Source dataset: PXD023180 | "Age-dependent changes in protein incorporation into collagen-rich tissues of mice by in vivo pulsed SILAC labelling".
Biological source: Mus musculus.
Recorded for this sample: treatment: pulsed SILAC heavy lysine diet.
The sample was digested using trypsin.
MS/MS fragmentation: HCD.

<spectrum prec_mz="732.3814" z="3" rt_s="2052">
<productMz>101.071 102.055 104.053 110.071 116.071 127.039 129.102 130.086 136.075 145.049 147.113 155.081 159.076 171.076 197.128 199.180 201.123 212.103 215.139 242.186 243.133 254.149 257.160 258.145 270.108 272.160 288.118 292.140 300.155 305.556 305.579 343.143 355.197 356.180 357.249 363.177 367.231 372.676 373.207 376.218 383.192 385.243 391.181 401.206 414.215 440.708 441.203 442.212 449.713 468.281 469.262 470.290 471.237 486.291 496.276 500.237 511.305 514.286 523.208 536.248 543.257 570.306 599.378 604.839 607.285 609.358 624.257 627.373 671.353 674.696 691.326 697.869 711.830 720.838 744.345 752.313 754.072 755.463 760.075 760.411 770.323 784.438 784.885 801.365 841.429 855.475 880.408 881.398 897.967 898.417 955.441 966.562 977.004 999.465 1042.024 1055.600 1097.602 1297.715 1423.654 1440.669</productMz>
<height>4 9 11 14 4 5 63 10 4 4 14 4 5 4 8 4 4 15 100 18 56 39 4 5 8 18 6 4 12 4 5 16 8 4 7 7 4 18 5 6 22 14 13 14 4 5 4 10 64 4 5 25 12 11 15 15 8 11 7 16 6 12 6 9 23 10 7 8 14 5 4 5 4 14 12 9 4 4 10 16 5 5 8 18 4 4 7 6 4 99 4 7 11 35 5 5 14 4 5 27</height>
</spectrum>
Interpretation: LEGTLLKPNMVTPGHAC(+57.02)TQK (almost certain)
Modified residues: carbamidomethylation on C17
Elemental formula: C94H159N27O29S2
Calculated mass: 2194.1238 Da
Precursor mass error: -0.7 ppm
Share of listed intensity explained: 79%
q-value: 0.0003
Identified fragments: 101.07 imm. Q | 102.06 imm. E | 104.05 imm. M | 110.07 imm. H | 129.10 y1-H2O | 130.09 y1-NH3 | 147.11 y1 | 155.08 int PG | 159.08 int GT | 201.12 int VT | 212.10 int PN | 215.14 a2 | 242.19 int LK | 243.13 b2 | 257.16 y2-H2O | 258.15 y2-NH3 | 270.11 int EGT-H2O | 272.16 a3 | 288.12 int EGT | 292.14 int PGH | 300.16 b3 | 343.14 int PNM | 355.20 int VTPG | 363.18 int PGHA | 372.68 y6++ | 373.21 a4 | 376.22 y3 | 383.19 b4-H2O | 385.24 int GTLL | 401.21 b4 | 440.71 y8-H2O++ | 441.20 y8-NH3++ | 442.21 int PNMV | 449.71 y8++ | 471.24 int KPNM | 486.29 a5 | 496.28 b5-H2O | 500.24 y9++ | 514.29 b5 | 523.21 int PGHAC(+57.02) | 536.25 y4 | 543.26 int PNMVT | 599.38 a6 | 607.29 y5 | 609.36 b6-H2O | 624.26 int PGHAC(+57.02)T | 627.37 b6 | 711.83 y13-H2O++ | 720.84 y13++ | 744.35 y6 | 755.46 b7 | 784.89 y14++ | 801.37 y7 | 841.43 y15++ | 880.41 y8-H2O | 881.40 y8-NH3 | 897.97 y16++ | 898.42 y8 | 966.56 b9 | 977.00 y18++ | 999.47 y9 | 1097.60 b10 | 1297.72 b12 | 1423.65 y13-NH3 | 1440.67 y13